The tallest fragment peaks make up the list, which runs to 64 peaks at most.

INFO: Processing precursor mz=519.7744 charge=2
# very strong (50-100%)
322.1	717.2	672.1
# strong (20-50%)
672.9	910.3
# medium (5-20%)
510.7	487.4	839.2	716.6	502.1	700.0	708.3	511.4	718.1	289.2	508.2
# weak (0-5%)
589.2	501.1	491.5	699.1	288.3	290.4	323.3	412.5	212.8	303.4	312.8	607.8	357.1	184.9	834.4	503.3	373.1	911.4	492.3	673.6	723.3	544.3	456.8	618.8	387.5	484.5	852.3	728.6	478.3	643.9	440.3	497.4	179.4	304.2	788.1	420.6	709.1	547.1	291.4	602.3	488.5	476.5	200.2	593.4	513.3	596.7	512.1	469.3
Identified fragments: 322.1 (y2); 508.2 (y4); 708.3 (y6); 839.2 (y7); 910.3 (y8); 717.2 (b7); 699.1 (b7-H2O); 700.0 (b7-NH3); 510.7 (parent-H2O²⁺); 709.1 (y6 M+1); 718.1 (b7 M+1); 911.4 (y8 M+1)
Shortlist: {"KAMSLADFR": 0.99}
Chemical formula: C45H75N13O13S; Precursor error: +1.4 ppm; Bond coverage: 5 of 8; From protein: Isoleucine--tRNA ligase (ileS, A0A2T5IR36); Taxon: Trichococcus patagoniensis

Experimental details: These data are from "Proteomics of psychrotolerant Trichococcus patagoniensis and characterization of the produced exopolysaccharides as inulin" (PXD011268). Biological source: Trichococcus patagoniensis. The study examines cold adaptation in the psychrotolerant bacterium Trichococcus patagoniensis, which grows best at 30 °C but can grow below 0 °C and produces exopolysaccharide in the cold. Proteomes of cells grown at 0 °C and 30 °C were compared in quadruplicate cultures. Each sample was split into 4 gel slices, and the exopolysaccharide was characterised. Recorded for this sample: strain: DSM 18806T; material: cells; treatment: growth at 30 °C; extract: French press lysate, in-gel tryptic digest; fraction: gel slice a. The peptides result from digestion with trypsin. The measurements used LTQ Orbitrap as the mass spectrometer and CID for fragmentation. Expect fragment mass errors of up to 0.5 m/z.